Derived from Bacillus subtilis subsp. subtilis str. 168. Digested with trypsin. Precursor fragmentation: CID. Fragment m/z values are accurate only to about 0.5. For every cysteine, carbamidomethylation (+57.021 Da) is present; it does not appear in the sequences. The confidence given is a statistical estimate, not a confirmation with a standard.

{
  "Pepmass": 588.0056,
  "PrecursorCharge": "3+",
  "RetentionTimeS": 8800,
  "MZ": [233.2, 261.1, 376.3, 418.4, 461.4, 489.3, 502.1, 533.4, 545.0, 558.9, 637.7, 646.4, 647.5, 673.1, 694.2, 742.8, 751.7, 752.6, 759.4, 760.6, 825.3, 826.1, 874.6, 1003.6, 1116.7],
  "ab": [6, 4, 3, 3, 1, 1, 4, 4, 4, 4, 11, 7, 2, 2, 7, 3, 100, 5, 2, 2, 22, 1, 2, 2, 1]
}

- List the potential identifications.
  LFDITGLKDIIDISAK
Confidence: firm, 99%

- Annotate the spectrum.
  751.7 y14++, 825.3 y15++, 637.7 y12++, 646.4 y6+, 694.2 y13++, 233.2 a2+, 533.4 y5+, 261.1 b2+, 418.4 y4+, 376.3 b3+, 874.6 y8+, 1003.6 b9+, 673.1 b12++, 760.6 b7+, 759.4 y7+, 489.3 b4+, 1116.7 b10+